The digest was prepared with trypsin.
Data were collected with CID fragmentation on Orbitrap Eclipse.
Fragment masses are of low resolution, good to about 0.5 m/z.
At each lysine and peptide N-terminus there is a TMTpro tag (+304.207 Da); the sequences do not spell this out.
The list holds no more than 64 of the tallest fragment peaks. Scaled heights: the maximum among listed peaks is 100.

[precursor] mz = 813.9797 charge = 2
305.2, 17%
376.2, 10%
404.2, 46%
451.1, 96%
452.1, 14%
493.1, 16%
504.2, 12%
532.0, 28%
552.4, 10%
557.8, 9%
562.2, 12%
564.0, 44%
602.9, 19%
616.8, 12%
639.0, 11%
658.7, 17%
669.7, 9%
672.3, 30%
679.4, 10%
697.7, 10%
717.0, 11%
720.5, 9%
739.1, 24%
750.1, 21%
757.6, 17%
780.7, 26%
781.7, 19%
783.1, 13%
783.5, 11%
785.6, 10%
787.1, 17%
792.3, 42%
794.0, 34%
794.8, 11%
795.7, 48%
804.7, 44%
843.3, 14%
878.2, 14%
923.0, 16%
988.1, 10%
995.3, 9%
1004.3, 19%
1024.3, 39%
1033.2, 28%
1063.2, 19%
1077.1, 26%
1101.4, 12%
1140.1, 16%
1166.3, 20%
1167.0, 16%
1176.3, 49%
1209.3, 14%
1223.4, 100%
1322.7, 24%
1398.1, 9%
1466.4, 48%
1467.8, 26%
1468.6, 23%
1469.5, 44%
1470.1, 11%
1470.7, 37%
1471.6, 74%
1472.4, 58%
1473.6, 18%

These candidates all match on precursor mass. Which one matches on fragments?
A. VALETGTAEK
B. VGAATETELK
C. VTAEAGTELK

B (VGAATETELK).

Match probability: 0.98
Labelled peaks: y1 +K (451.1) | y2 +L (564.0) | y4 +TE (794.0) | y6 +TE (1024.3) | y8 +AA (1166.3) | y9 +G (1223.4) | b1 +V (404.2) | b3 +GA (532.0) | b4 +A (602.9) | b8 (1063.2) | b9 +L (1176.3) | a1 (376.2) | a3 (504.2) | p-H2O++ (804.7) | y1 isotope (452.1)